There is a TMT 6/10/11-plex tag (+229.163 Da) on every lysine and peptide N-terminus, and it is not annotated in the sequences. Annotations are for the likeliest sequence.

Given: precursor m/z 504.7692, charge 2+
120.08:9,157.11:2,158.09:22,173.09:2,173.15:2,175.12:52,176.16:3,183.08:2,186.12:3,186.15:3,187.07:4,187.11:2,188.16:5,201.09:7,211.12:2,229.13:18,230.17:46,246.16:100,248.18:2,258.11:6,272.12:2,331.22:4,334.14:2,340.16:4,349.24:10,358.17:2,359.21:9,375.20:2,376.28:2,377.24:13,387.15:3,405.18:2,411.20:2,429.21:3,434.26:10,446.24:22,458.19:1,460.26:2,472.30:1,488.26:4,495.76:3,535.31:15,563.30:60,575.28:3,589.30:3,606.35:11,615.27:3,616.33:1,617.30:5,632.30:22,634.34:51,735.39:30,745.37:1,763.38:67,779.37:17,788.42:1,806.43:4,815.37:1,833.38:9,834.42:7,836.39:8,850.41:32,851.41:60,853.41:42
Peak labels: 246.16 y2, 763.38 b5, 563.30 b3, 175.12 y1, 634.34 b4, 230.17 intact tag, 735.39 a5, 446.24 y4, 158.09 y1-NH3, 632.30 y6, 229.13 y2-NH3, 535.31 a3, 377.24 b1, 606.35 a4, 434.26 b2, 349.24 a1, 120.08 F immonium, 834.42 b6, 201.09 int EA, 258.11 int GEA, 187.07 int GE, 806.43 a6, 429.21 y4-NH3, 615.27 y6-NH3, 387.15 int GEAE, 495.76 precursor-H2O^2, 575.28 y5, 375.20 y3, 358.17 y3-NH3, 272.12 int AEA, 157.11 y1-H2O, 183.08 int EA-H2O, 173.09 int EA-CO, 616.33 b4-H2O, 745.37 b5-H2O
Ranking: {"FGEAEAR": "99%"}
Modified residues: only the fixed ones; Theoretical neutral mass: 1007.5239 Da; Precursor error: -0.1 ppm; Neutral mass: 1007.524 Da; Residues whose order the peaks leave open: none

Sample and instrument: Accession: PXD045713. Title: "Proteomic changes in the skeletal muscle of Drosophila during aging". This sample is of Drosophila melanogaster origin. Recorded for this sample: run type: fraction series; strain: w1118; material: thorax (skeletal muscle), male; mixed conditions: age 1 week and 8 weeks; fraction: 9. Proteins were cut into peptides with trypsin. Acquired on Orbitrap Fusion with HCD.